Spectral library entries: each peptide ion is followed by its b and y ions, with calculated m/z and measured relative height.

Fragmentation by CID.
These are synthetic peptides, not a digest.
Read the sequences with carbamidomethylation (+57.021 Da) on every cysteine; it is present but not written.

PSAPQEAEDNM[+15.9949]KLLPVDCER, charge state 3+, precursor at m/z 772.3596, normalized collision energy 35
256.129 5 b3
304.162 1 y2
388.174 8 y6(2+)
444.716 1 y7(2+)
464.192 20 y3
481.241 3 b5
501.258 1 y8(2+)
565.305 6 y9(2+)
579.219 7 y4
610.283 8 b6
657.785 3 b12(2+)
678.288 9 y5
681.320 9 b7
695.844 16 y11(2+)
714.327 16 b13(2+)
753.358 10 y12(2+)
775.340 8 y6
810.363 9 b8
817.879 7 y13(2+)
819.396 4 b15(2+)
853.398 13 y14(2+)
868.930 2 b16(2+)
888.424 21 y7
917.919 3 y15(2+)
925.390 10 b9
926.443 11 b17(2+)
981.948 4 y16(2+)
1001.508 12 y8
1030.475 100 y17(2+)
1039.433 2 b10
1065.993 19 y18(2+)
1070.980 3 b19(2+)
1109.509 18 y19(2+)
1129.603 2 y9
1186.468 2 b11
1314.563 2 b12
1390.682 1 y11
1540.731 1 b14

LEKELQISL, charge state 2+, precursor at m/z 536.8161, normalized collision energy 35
219.134 54 y2
243.134 19 b2
332.218 26 y3
371.229 10 b3
415.753 2 y7(2+)
427.753 11 b7(2+)
460.277 38 y4
471.269 76 b8(2+)
480.274 1 y8(2+)
500.271 8 b4
573.361 5 y5
613.356 45 b5
702.403 6 y6
741.414 55 b6
830.498 51 y7
854.498 100 b7
941.530 15 b8
959.541 5 y8

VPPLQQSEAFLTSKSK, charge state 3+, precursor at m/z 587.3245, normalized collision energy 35
197.128 2 b2
550.320 2 y5
663.404 1 y6
677.354 1 y12(2+)
733.896 1 y13(2+)
782.422 100 y14(2+)
830.949 5 y15(2+)

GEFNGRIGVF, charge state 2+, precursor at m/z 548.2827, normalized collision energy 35
166.086 20 y1
187.071 5 b2
265.155 6 y2
322.176 5 y3
334.140 9 b3
381.716 3 y7(2+)
435.260 30 y4
448.183 16 b4
455.251 86 y8(2+)
465.743 100 b9(2+)
505.204 3 b5
519.772 24 y9(2+)
591.361 5 y5
648.383 17 y6
661.305 21 b6
762.426 26 y7
774.389 18 b7
831.411 8 b8
909.494 23 y8
930.479 62 b9

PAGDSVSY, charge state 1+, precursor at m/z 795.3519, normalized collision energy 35
226.119 2 b3
269.113 2 y2
341.146 100 b4
428.178 24 b5
527.246 31 b6
614.278 29 b7
627.262 5 y6
698.299 3 y7

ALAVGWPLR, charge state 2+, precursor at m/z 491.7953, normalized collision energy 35
175.119 5 y1
185.128 17 b2
256.166 31 b3
288.203 3 y2
355.234 34 b4
364.216 2 y6(2+)
385.256 40 y3
399.735 27 y7(2+)
412.255 24 b5
456.277 7 y8(2+)
571.335 41 y4
598.335 30 b6
628.357 100 y5
695.388 3 b7
727.425 29 y6
798.462 41 y7
808.472 4 b8

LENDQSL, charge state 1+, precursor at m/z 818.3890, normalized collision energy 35
243.134 4 b2
347.193 11 y3
357.177 6 b3
462.219 9 y4
472.204 28 b4
576.262 39 y5
600.262 100 b5
687.294 99 b6
705.305 7 y6

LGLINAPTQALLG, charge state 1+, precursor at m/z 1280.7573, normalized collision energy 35
511.324 8 b5
582.361 4 b6
679.414 2 b7
699.404 32 y7
770.441 11 y8
780.461 3 b8
884.484 9 y9
908.520 14 b9
979.557 33 b10
997.568 5 y10
1092.641 62 b11
1110.652 2 y11
1167.673 1 y12
1205.725 100 b12

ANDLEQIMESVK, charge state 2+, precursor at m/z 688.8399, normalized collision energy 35
246.181 3 y2
301.114 28 b3
333.213 28 y3
414.198 13 b4
462.256 47 y4
538.786 2 y9(2+)
543.241 21 b5
593.296 81 y5
596.300 4 y10(2+)
653.321 8 y11(2+)
671.299 40 b6
706.380 45 y6
784.384 30 b7
834.439 84 y7
915.424 24 b8
963.482 100 y8
1044.467 23 b9
1076.566 26 y9
1131.499 5 b10
1191.593 33 y10
1230.567 9 b11

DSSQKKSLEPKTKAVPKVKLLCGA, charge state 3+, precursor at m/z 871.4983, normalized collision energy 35
307.107 5 y3
418.157 3 b4
420.191 3 y4
493.297 4 y9(2+)
502.256 1 b9(2+)
533.275 3 y5
542.831 2 y10(2+)
546.252 5 b5
550.783 2 b10(2+)
578.350 1 y11(2+)
614.830 8 b11(2+)
642.397 2 y12(2+)
661.370 11 y6
665.354 7 b12(2+)
674.347 9 b6
692.921 6 y13(2+)
729.402 21 b13(2+)
756.968 17 y14(2+)
760.439 11 y7
761.379 8 b7
764.920 19 b14(2+)
805.495 75 y15(2+)
814.454 66 b15(2+)
862.981 6 b16(2+)
874.463 2 b8
888.534 7 y8
926.558 10 y17(2+)
970.074 33 y18(2+)
976.562 9 b18(2+)
985.586 100 y9
1003.505 37 b9
1034.122 36 y19(2+)
1040.610 11 b19(2+)
1084.655 15 y10
1097.152 10 b20(2+)
1098.169 13 y20(2+)
1100.558 2 b10
1153.694 31 b21(2+)
1155.692 17 y11
1162.198 2 y21(2+)
1228.653 5 b11
1283.787 5 y12
1329.701 2 b12
1384.834 4 y13
1627.901 2 b15

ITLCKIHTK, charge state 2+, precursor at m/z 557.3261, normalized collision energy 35
215.139 13 b2
248.160 19 y2
328.223 2 b3
365.220 2 b6(2+)
385.219 27 y3
393.718 8 y6(2+)
433.749 12 b7(2+)
450.260 84 y7(2+)
484.273 26 b8(2+)
488.254 10 b4
498.303 24 y4
500.784 100 y8(2+)
616.349 10 b5
626.398 21 y5
729.433 24 b6
786.429 47 y6
866.492 40 b7
899.513 48 y7
967.539 18 b8
1000.561 6 y8

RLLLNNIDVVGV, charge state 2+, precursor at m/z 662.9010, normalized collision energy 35
274.176 8 y3
373.245 2 y4
383.277 2 b3
419.269 3 b7(2+)
476.782 8 b8(2+)
488.271 5 y5
496.361 5 b4
526.317 73 b9(2+)
575.851 100 b10(2+)
601.356 3 y6
604.362 60 b11(2+)
610.404 5 b5
715.398 1 y7
724.446 2 b6
829.441 3 y8
837.531 12 b7
942.525 2 y9
952.557 8 b8
1051.626 46 b9
1055.609 1 y10
1150.694 10 b10
1207.716 2 b11

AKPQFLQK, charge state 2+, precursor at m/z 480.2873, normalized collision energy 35
200.139 15 b2
380.721 19 y6(2+)
444.769 2 y7(2+)
535.324 1 y4
685.403 1 b6
760.435 100 y6
813.462 3 b7